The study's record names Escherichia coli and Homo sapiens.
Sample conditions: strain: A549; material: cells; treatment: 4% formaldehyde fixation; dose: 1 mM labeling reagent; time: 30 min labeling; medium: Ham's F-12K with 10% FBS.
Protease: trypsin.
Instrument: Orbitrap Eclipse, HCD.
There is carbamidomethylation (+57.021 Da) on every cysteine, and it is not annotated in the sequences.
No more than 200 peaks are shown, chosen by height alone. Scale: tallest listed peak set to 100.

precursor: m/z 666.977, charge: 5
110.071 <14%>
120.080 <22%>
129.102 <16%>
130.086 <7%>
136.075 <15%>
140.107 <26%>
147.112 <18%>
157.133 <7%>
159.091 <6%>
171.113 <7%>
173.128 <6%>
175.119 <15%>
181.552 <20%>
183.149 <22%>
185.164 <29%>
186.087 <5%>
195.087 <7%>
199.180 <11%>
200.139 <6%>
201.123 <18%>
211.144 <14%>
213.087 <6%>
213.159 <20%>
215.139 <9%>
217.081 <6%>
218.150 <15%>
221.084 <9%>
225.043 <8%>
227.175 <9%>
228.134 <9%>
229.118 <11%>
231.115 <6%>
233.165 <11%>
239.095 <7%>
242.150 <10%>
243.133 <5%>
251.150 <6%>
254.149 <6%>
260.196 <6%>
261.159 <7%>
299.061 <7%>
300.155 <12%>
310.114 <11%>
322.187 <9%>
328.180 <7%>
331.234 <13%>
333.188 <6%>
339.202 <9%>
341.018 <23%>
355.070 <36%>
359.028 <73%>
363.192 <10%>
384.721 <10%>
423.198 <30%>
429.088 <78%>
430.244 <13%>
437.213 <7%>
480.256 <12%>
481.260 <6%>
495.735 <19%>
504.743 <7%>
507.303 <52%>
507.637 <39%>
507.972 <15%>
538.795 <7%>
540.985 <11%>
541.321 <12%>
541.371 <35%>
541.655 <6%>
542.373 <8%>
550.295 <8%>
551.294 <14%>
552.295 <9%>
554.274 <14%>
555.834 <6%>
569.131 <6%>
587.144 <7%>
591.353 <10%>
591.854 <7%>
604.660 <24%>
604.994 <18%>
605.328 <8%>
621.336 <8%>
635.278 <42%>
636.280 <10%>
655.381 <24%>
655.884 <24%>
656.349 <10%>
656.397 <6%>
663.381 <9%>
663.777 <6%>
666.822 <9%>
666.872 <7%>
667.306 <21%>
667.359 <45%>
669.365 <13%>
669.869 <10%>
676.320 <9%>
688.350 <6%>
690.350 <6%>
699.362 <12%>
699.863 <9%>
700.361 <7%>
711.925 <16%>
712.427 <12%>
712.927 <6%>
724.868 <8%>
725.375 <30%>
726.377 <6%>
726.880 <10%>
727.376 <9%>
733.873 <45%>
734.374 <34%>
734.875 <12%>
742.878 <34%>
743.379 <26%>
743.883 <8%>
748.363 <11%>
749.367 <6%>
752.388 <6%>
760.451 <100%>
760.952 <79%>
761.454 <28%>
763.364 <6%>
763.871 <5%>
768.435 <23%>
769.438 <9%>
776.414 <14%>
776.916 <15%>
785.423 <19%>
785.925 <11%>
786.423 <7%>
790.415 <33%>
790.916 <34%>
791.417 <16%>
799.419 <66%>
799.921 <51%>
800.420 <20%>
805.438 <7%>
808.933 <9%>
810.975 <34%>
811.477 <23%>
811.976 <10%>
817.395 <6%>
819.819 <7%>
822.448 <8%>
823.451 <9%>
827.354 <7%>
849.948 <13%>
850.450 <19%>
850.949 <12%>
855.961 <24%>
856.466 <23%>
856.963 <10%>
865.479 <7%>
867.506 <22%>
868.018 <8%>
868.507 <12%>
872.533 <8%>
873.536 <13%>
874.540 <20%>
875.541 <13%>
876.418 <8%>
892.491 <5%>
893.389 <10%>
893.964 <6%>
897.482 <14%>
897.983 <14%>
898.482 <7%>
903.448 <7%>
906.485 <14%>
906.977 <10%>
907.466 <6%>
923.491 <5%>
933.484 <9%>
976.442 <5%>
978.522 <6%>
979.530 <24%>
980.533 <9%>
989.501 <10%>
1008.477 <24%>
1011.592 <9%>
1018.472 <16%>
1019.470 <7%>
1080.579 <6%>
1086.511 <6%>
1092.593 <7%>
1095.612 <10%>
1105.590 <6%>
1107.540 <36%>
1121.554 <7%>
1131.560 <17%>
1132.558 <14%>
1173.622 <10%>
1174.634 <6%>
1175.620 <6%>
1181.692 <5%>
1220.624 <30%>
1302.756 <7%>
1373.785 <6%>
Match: HGDLPDIQIK[Propionyl]HSSLITPLQAVAQRDPIIAK (prob. 90%)
Formula: C149H248N42O44
Theoretical neutral mass: 3329.8460 Da
Cleavages seen: 23 of 29
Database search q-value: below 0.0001
Measured neutral mass: 3329.849 Da
Residues whose order the peaks leave open: H1-G2, P5-D6, H11-S12, A22-R24, P26-I27
Assigned peaks: 110.07 immonium H, 129.10 y1-H2O, 130.09 y1-NH3, 147.11 y1, 171.11 int AV, 183.15 int LP-CO, 195.09 b2, 199.18 int LI-CO, 200.14 y2-H2O, 201.12 y2-NH3, 211.14 int LP, 213.09 int PD, 215.14 int IT, 218.15 y2, 227.18 int LI, 229.12 int DL, 242.15 int IQ, 310.11 b3, 322.19 int K[Propionyl]H, 331.23 y3, 339.20 int PLQ, 423.20 b4, 507.30 y14(3+), 507.64 y14(3+) isotope, 507.97 y14(3+) 2nd isotope, 540.99 y15(3+), 541.32 y15(3+) isotope, 541.37 y5, 541.66 y15(3+) 2nd isotope, 542.37 y5 isotope, 555.83 y10(2+), 591.35 y11(2+), 591.85 y11(2+) isotope, 604.66 b16(3+), 604.99 b16(3+) isotope, 605.33 b16(3+) 2nd isotope, 635.28 b6, 636.28 b6 isotope, 655.38 y12(2+), 655.88 y12(2+) isotope, 656.40 y6, 690.35 b12-H2O(2+), 699.36 b12(2+), 699.86 b12(2+) isotope, 700.36 b12(2+) 2nd isotope, 711.93 y13(2+), 712.43 y13(2+) isotope, 712.93 y13(2+) 2nd isotope, 733.87 b13-H2O(2+), 734.37 b13-H2O(2+) isotope, 734.88 b13-H2O(2+) 2nd isotope, 742.88 b13(2+), 743.38 b13(2+) isotope, 743.88 b13(2+) 2nd isotope, 748.36 b7, 749.37 b7 isotope, 760.45 y14(2+), 760.95 y14(2+) isotope, 761.45 y14(2+) 2nd isotope, 790.42 b14-H2O(2+), 790.92 b14-H2O(2+) isotope, 791.42 b14-H2O(2+) 2nd isotope, 799.42 b14(2+), 799.92 b14(2+) isotope, 800.42 b14(2+) 2nd isotope, 810.98 y15(2+), 811.48 y15(2+) isotope, 811.98 y15(2+) 2nd isotope, 855.96 b15(2+), 856.47 b15(2+) isotope, 856.96 b15(2+) 2nd isotope, 876.42 b8, 892.49 b24(3+), 897.48 b16-H2O(2+), 897.98 b16-H2O(2+) isotope, 898.48 b16-H2O(2+) 2nd isotope, 906.49 b16(2+), 989.50 b9, 1011.59 y9, 1173.62 b10, 1174.63 b10 isotope, 1181.69 y11